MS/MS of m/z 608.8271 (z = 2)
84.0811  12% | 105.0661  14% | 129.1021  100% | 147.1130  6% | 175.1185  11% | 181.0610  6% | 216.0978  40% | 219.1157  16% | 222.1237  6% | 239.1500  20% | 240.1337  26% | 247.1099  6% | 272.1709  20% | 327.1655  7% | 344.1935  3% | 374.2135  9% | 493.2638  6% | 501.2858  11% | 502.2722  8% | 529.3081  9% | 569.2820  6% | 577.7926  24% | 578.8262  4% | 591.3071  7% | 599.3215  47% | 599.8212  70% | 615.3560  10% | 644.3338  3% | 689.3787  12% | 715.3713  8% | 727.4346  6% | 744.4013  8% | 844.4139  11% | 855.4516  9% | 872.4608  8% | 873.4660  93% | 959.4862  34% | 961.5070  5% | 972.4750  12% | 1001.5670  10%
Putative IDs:
  QKSQELQAQR picked at isotope +1 (confidence 85%)
Intensity explained: 51%; Cleavages seen: 7 of 9; Observed mass: 1215.640 Da (M+1 peak); Order not shown by the fragments: Q1-K2, A8-Q9
Ion assignments:
  873.4660 y7+i
  599.8212 precursor-H2O^2+i
  599.3215 precursor-H2O^2
  959.4862 y8
  240.1337 b2-NH3
  239.1500 b2-H2O
  84.0811 imm K-NH3
  175.1185 y1
  615.3560 y5
  374.2135 y3
  744.4013 y6
  872.4608 y7
  502.2722 y4
  327.1655 b3-NH3
  344.1935 b3
Further peaks fit a co-eluting peptide: M[+15.9949]VQEADKEPR (2+, m/z 609.79): b2 247.1099, y2 272.1709, y4 529.3081, y5 644.3338, y6 715.3713, y7 844.4139, y8 972.4750

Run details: Species: Nasonia vitripennis. Cleavage enzyme: trypsin. Spectrometer: Q Exactive HF.